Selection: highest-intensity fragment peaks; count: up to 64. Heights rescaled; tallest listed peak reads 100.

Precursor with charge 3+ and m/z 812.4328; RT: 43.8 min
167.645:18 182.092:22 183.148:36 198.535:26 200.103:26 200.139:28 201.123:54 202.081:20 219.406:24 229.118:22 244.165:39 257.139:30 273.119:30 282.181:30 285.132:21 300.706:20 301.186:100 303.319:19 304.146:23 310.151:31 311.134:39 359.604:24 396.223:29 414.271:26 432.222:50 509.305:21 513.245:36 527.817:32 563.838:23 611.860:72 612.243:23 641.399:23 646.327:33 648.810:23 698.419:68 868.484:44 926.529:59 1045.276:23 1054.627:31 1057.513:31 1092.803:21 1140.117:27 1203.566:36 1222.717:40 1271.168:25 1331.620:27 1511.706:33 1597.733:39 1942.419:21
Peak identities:
244.165 y2+
301.186 y3+
414.271 y4+
641.399 y7+
698.419 y8+
926.529 y10+
1054.627 y11+
527.817 y11++
1222.717 y13+
611.860 y13++
273.119 b3+
513.245 internal-DIHF
Proposed peptide: ASNLSDIHFIDPAKDIGGGLIGPK
Match confidence: fairly high, 90%
Formula: C109H175N29O34 | Error: -3.7 ppm | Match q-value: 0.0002 | Protein: non-specific protein-tyrosine kinase (wzc, A5FN22) | Protein positions: 487-510 | Protein's organism: Flavobacterium johnsoniae

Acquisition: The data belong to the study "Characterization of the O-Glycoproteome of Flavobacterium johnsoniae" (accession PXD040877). In terms of species, the sample is from Flavobacterium johnsoniae UW101. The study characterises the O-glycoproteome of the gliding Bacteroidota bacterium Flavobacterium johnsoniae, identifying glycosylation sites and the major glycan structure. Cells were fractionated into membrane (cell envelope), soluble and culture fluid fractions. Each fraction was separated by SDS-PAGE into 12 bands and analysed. Sample details: strain: UW101; extract: SDS-PAGE gel bands, trypsin digest. Protein cleavage by trypsin. Spectra from Orbitrap Fusion Lumos.